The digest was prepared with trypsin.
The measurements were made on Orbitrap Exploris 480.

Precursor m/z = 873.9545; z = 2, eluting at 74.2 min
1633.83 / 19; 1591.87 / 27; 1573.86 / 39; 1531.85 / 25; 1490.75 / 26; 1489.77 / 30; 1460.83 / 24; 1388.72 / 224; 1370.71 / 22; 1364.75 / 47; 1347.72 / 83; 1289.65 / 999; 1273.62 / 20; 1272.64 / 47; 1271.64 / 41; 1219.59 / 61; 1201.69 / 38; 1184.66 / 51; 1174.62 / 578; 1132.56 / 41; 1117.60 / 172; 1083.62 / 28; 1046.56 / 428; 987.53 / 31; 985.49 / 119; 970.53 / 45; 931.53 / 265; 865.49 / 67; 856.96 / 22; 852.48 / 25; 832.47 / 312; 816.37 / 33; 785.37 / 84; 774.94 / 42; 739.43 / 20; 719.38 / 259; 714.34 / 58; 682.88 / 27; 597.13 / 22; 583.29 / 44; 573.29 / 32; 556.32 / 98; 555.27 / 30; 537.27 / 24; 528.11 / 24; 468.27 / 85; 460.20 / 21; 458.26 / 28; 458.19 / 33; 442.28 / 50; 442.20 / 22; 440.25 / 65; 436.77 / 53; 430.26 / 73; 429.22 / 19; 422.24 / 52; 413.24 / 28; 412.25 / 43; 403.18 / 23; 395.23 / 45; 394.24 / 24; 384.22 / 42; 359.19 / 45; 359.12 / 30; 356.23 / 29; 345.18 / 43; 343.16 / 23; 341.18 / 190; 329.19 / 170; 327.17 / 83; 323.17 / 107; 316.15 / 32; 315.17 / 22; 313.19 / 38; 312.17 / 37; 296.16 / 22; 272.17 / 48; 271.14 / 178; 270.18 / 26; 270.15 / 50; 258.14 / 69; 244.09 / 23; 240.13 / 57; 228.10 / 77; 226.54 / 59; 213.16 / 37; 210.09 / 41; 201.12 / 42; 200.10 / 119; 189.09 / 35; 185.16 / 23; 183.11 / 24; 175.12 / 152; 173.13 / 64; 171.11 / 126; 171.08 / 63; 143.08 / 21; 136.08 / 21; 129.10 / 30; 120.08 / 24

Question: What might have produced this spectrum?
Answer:
#1 LGSTVDGADVIYNIGPR, probability 99%

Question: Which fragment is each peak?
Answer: 136.08 -> Y immonium; 171.08 -> int ST-H2O; 171.11 -> b2; 173.13 -> int TV-CO; 175.12 -> y1; 183.11 -> int TV-H2O; 185.16 -> int VI-CO; 189.09 -> int ST; 201.12 -> int TV; 213.16 -> int VI; 240.13 -> b3-H2O; 244.09 -> int DGA; 258.14 -> b3; 272.17 -> y2; 312.17 -> y3-NH3; 316.15 -> int TVD; 329.19 -> y3; 341.18 -> b4-H2O; 343.16 -> int VDGA; 345.18 -> int GSTV; 359.12 -> int DGAD; 359.19 -> b4; 403.18 -> int STVD; 430.26 -> a5; 440.25 -> b5-H2O; 442.28 -> y4; 458.26 -> b5; 555.27 -> b6-H2O; 556.32 -> y5; 573.29 -> b6; 719.38 -> y6; 816.37 -> b9; 832.47 -> y7; 931.53 -> y8; 1046.56 -> y9; 1117.60 -> y10; 1174.62 -> y11; 1271.64 -> y12-H2O; 1272.64 -> y12-H2O isotope; 1289.65 -> y12; 1370.71 -> y13-H2O; 1388.72 -> y13; 1489.77 -> y14; 1633.83 -> y16

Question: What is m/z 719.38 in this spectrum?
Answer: Ion y6 is the peak at m/z 719.38: the last 6 residues (YNIGPR), charge 1+.

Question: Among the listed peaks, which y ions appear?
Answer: y1, y2, y3, y4, y5, y6, y7, y8, y9, y10, y11, y12, y13, y14 and y16.